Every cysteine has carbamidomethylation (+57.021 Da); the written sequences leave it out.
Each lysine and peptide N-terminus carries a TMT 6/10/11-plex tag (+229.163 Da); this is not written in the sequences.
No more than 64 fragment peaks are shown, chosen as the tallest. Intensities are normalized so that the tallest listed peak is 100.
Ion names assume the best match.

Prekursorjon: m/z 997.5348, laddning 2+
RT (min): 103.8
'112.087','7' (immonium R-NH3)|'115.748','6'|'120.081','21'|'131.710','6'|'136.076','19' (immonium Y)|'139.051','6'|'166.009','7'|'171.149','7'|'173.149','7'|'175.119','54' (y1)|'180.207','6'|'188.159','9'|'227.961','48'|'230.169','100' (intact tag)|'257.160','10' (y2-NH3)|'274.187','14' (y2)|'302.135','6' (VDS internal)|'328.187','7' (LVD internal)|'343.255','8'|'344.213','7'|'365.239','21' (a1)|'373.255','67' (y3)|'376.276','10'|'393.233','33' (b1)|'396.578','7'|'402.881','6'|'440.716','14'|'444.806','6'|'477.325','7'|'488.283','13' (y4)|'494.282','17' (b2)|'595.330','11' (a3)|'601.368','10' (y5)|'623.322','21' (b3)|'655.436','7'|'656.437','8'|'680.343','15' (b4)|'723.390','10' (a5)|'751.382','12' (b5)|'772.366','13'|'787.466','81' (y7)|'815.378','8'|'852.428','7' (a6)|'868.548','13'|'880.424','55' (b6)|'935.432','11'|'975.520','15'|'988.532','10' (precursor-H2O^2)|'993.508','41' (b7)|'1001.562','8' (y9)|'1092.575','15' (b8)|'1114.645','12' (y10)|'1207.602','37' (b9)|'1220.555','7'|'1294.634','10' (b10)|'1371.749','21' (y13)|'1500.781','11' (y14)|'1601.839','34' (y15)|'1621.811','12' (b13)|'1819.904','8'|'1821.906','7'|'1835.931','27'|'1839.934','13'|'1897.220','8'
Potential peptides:
1. YTEGAELVDSVLDVVR - 99%
Molecular formula: C85[13C]4H145N20[15N]O30
Calculated mass: 1993.0571 Da
Share of listed intensity explained: 71%
Backbone bonds with an ion: 15 of 15
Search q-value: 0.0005
Measured neutral mass: 1993.055 Da
Cleavage: one end was not made by the enzyme
Residues whose order the peaks leave open: none

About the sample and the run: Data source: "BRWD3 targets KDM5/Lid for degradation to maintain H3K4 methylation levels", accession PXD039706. Species sampled: Drosophila melanogaster. The sample: material: embryos; time: 18-24 h after egg laying; extract: anti-HA immunoprecipitation; mixed conditions: BRWD3-HA IP and Oregon-R control IP, 3 replicates each. Digestion was done with trypsin. Acquisition: HCD on Orbitrap Fusion.